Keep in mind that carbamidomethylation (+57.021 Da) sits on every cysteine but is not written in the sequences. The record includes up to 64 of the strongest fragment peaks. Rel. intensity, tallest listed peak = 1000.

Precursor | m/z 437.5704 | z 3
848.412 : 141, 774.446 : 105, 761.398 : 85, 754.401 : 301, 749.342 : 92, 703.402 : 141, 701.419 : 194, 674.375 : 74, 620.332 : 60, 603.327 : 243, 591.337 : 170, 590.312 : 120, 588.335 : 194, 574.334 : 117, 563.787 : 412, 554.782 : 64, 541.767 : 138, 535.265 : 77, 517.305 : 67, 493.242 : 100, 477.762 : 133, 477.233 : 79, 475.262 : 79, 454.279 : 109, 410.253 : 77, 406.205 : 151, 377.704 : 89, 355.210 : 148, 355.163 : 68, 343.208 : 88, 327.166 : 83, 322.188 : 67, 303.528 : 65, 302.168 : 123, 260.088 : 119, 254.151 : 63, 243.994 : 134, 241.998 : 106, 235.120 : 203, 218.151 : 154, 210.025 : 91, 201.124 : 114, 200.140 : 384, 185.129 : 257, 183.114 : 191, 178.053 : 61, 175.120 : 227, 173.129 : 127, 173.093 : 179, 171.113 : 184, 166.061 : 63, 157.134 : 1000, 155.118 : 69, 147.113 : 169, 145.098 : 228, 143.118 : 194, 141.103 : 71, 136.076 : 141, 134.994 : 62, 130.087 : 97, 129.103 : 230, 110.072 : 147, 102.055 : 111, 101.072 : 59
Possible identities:
1. ALGDSIYHVHAK (prob. 99%)
Elemental formula: C59H91N17O17; Theoretical neutral mass: 1309.6779 Da; Mass error: +8.7 ppm; Explained intensity: 45%; Cleavages seen: 9 of 11; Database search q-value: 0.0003; Residues whose order the peaks leave open: G3-D4, S5-I6
Assignments:
imm(H)	110.07
y1-H2O	129.10
y1-NH3	130.09
imm(Y)	136.08
y1	147.11
a2	157.13
b2	185.13
y2-H2O	200.14
y2-NH3	201.12
y2	218.15
internal-GDS	260.09
y3	355.21
y6^2	377.70
y4	454.28
y8^2	477.76
y10-H2O^2	554.78
y10^2	563.79
y5	591.34
y11^2	620.33
y6	754.40

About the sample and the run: Sample species: Cohnella sp. Experimental condition: strain: 56 VKM B-36720; genome: JAZDQE000000000; material: culture supernatant (secretome); extract: in-gel tryptic digest. Proteolytic enzyme: trypsin. The measurements used Q Exactive HF as the mass spectrometer and HCD for fragmentation.